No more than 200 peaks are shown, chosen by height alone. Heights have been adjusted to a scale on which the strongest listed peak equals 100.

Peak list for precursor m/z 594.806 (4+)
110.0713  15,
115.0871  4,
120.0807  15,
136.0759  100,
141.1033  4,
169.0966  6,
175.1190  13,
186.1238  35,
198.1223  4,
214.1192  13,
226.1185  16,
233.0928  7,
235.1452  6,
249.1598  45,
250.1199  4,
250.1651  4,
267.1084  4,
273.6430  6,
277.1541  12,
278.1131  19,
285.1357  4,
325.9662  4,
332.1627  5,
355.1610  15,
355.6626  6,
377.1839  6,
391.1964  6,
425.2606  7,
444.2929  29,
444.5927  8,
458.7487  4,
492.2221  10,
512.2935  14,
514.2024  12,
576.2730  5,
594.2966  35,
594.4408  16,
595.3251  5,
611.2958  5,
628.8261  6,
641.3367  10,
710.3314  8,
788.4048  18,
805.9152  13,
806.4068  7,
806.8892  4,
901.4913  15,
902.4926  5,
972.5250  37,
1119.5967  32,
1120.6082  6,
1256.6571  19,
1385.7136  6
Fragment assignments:
| m/z | ion |
|---|---|
| 175.12 | y1 |
| 425.26 | y3 |
| 512.29 | y4 |
| 641.34 | y5 |
| 788.40 | y6 |
| 901.49 | y7 |
| 972.53 | y8 |
| 1119.60 | y9 |
| 1256.66 | y10 |
| 628.83 | y10++ |
| 1385.71 | y11 |
| 805.92 | y13++ |
| 277.15 | b2 |
| 391.20 | b3 |
| 249.16 | a2 |
| 186.12 | internal NV-CO |
| 198.12 | internal PQ-CO |
| 214.12 | internal NV |
| 226.12 | internal PQ |
| 250.12 | internal YN-CO |
| 267.11 | internal EH |
| 278.11 | internal YN |
| 285.14 | internal HF |
| 355.16 | internal PQE |
| 377.18 | internal YNV |
| 492.22 | internal PQEH |
| 110.07 | immonium H |
| 120.08 | immonium F |
| 136.08 | immonium Y |
| 250.17 | a2 iso1 |
| 902.49 | y7 iso1 |
| 1120.61 | y9 iso1 |
Matches:
#1 IYNVYLPQEHFALFESHLR [very high, 99%]
Modified residues: none
Monoisotopic mass: 2375.2063 Da
Matched intensity: 74%
Bonds covered: 13 of 18
Precursor neutral mass: 2375.195 Da

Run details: Source species: Haloferax volcanii. The sample: material: cytoplasmic extract, nickel affinity eluate; extract: His6-tag co-affinity isolation, tryptic digest. The digesting enzyme was trypsin. Fragmentation was carried out by HCD, with LTQ Orbitrap Velos as the instrument.